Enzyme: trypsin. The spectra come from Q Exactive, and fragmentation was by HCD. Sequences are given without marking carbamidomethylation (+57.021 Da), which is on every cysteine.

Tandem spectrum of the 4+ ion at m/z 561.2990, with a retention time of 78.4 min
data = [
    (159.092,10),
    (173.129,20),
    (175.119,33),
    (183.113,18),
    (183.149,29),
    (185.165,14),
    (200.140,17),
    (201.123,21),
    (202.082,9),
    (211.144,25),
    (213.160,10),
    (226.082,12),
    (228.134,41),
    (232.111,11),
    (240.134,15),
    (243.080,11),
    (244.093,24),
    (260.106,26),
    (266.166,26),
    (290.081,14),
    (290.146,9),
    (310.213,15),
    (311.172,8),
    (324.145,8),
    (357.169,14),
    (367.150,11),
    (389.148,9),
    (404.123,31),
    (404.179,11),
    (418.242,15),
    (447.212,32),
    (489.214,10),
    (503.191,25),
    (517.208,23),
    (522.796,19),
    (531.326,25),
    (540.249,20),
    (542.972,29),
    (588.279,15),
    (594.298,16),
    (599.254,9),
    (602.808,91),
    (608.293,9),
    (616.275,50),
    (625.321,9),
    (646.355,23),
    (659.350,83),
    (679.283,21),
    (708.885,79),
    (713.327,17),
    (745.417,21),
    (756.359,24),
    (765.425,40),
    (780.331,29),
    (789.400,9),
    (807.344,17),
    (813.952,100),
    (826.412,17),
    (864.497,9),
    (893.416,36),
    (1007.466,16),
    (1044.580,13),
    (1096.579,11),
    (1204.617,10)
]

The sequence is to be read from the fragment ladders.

Since the precursor at m/z 561.2990 has charge 4+, its neutral mass is 2241.167 Da.

From the C-terminus, the y series, with water plus one proton (19.018) as its origin:
y1 175.119: +156.101 = R
y2 290.146: +115.027 = D
y3 418.242: +128.096 = K
y4 531.326: +113.084 = L/I
y5 646.355: +115.029 = D
y6 745.417: +99.062 = V
y? 1044.580: +299.163 = a gap consistent with L/I + W
y? 1204.617: +160.037 = C(+57.02)
End of the y ladder to MH+: 1037.56 = a gap, not read here

Starting from a proton (1.007), the b series reads from the N-terminus:
b2 260.106: +259.099 = a gap consistent with C(+57.02) + V, or M + Q
b3 389.148: +129.042 = E
b4 503.191: +114.043 = N
b5 616.275: +113.084 = L/I
b6 713.327: +97.052 = P
b7 826.412: +113.085 = L/I

From b 826.412, y 1204.617 and the neutral mass: 212.15 = a gap consistent with L/I + V

Sequence with mass gaps: <259.099>ENLPL<212.15>C<299.163>VDLKDR. L is written for L/I.

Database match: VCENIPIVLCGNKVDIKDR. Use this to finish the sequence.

- VC[+57.0215]: calculated 259.099, observed 259.099
- VL: calculated 212.152, observed 212.15
- GNK: calculated 299.159, observed 299.163
The whole peptide comes to 2241.161 Da, against 2241.167 measured.

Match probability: 99%
Annotated peaks: 175.119: y1, 183.149: internal-IP-CO, 185.165: internal-IV-CO, 200.140: internal-NI-CO, 211.144: internal-IP, 213.160: internal-IV, 226.082: internal-EN-H2O, 228.134: internal-NI, 232.111: a2, 244.093: internal-EN, 260.106: b2, 266.166: y4^2, 290.081: internal-CE, 290.146: y2, 310.213: internal-PIV, 389.148: b3, 404.123: internal-CEN, 418.242: y3, 503.191: b4, 517.208: internal-CENI, 522.796: y9^2, 531.326: y4, 542.972: y14^3, 588.279: a5, 594.298: y10-NH3^2, 599.254: b5-NH3, 602.808: y10^2, 616.275: b5, 646.355: y5, 659.350: y11^2, 708.885: y12^2, 713.327: b6, 745.417: y6, 765.425: y13^2, 813.952: y14^2, 826.412: b7, 1044.580: y9, 1204.617: y10